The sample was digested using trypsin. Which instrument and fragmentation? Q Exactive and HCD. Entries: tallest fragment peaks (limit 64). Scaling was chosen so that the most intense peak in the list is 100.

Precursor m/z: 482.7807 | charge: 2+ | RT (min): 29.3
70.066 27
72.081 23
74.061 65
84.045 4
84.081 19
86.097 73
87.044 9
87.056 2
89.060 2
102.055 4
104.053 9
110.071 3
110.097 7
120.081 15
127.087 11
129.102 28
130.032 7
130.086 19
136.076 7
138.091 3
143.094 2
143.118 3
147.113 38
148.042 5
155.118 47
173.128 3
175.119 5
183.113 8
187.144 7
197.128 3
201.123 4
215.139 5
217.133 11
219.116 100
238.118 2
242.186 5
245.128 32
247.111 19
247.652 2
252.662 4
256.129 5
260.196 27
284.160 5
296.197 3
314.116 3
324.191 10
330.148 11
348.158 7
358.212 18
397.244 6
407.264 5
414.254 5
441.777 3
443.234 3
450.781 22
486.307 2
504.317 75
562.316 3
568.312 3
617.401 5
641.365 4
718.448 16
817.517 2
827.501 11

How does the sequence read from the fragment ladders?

The precursor has m/z 482.7807 and charge 2+, which gives a neutral mass of 963.547 Da.

From the C-terminus, the y series, with water plus one proton (19.018) as its origin:
y1 147.113: +128.095 = K
y2 260.196: +113.083 = L/I
y3 407.264: +147.068 = F
y4 504.317: +97.053 = P
y5 617.401: +113.084 = L/I
y6 718.448: +101.047 = T
y7 817.517: +99.069 = V
Delta (MH+ - last y): 147.04 = M(+15.99)

The b-ion series, read from the N-terminus, with a start of 1.007 (one proton):
b2 247.111: +246.104 = tentatively M(+15.99) + V, order unknown
b3 348.158: +101.047 = T

matched_peptide = M[+15.9949]VTIPFLK; calculated_mass = 963.546 Da. The ladders do not distinguish L from I.

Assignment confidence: 0.99
Annotated peaks:
70.066,imm. P
72.081,imm. V
74.061,imm. T
84.081,imm. K-NH3
86.097,imm. L/I
104.053,imm. M
120.081,imm. F
129.102,y1-H2O
130.086,y1-NH3
147.113,y1
173.128,int VT-CO
183.113,b2-CH4SO
187.144,int TI-CO
197.128,int TI-H2O
201.123,int VT
215.139,int TI
217.133,int PF-CO
219.116,a2
242.186,y2-H2O
245.128,int PF
247.111,b2
252.662,y4++
260.196,y2
284.160,b3-CH4SO
330.148,b3-H2O
348.158,b3
358.212,int IPF
397.244,b4-CH4SO
407.264,y3
443.234,b4-H2O
450.781,precursor-CH4SO++
486.307,y4-H2O
504.317,y4
617.401,y5
641.365,b6-CH4SO
718.448,y6
817.517,y7